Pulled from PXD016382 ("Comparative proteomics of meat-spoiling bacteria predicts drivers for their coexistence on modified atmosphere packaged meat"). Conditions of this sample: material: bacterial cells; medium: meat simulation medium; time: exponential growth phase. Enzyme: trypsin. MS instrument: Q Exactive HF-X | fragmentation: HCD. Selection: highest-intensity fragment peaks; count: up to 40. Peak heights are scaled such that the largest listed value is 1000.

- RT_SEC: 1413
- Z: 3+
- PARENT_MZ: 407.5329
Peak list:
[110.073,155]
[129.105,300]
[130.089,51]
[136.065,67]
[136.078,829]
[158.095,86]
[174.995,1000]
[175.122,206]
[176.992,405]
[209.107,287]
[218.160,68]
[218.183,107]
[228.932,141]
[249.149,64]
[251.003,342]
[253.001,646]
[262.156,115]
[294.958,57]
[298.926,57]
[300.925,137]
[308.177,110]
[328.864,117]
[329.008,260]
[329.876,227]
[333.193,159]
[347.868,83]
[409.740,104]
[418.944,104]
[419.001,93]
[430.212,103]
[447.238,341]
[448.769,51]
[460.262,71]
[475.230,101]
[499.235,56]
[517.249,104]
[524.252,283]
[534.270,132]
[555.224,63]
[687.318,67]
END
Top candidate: AHVTDYSNASR
Estimated probability: 0.99
Could also be: none
Chemical formula: C50H77N17O19 | Calculated mass: 1219.5582 Da | Share of listed intensity explained: 38% | From protein: Glycerol kinase (glpK, A0A1D2L3N7) | Species: Brochothrix thermosphacta | Precursor neutral mass: 1219.577 Da
Explained peaks: 110.073 -> imm H | 136.078 -> imm Y | 158.095 -> y1-NH3 | 175.122 -> y1 | 209.107 -> b2 | 262.156 -> y2 | 308.177 -> b3 | 333.193 -> y3 | 430.212 -> y4-NH3 | 447.238 -> y4 | 517.249 -> y5-NH3 | 524.252 -> b5 | 534.270 -> y5 | 687.318 -> b6